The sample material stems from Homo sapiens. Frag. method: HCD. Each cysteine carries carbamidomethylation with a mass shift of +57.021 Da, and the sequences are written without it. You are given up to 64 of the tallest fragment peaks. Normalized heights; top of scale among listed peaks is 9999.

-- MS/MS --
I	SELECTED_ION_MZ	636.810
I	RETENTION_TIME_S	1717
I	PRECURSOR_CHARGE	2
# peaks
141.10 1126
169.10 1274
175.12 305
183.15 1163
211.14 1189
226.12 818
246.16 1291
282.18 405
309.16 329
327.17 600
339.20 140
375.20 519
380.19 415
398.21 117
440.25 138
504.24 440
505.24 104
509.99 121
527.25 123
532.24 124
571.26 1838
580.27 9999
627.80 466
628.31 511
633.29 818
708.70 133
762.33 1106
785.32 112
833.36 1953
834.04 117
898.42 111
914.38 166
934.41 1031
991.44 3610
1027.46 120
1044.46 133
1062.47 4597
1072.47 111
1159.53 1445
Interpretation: IPAGTAEEEEAR (0.99)
Modifications: none; Chemical formula: C52H85N15O22; Calculated mass: 1271.5994 Da; Share of listed intensity explained: 95%; Cleavages seen: 11 of 11; Source protein: PALM2-AKAP2 fusion protein (PALM2AKAP2, Q9Y2D5); Residues: 55-66
Fragment assignments: 580.27 y11^2+, 1062.47 y10, 991.44 y9, 833.36 y7, 571.26 y11-H2O^2+, 1159.53 y11, 246.16 y2, 169.10 int. PA, 211.14 b2, 183.15 a2, 141.10 int. PA-CO, 762.33 y6, 934.41 y8, 633.29 y5, 226.12 int. PAG, 327.17 int. PAGT, 375.20 y3, 628.31 prec-H2O^2+ 13C, 627.80 prec-H2O^2+, 504.24 y4, 282.18 b3, 175.12 y1, 339.20 b4, 440.25 b5, 1044.46 y10-H2O, 527.25 int. PAGTAE, 1027.46 b10, 898.42 b9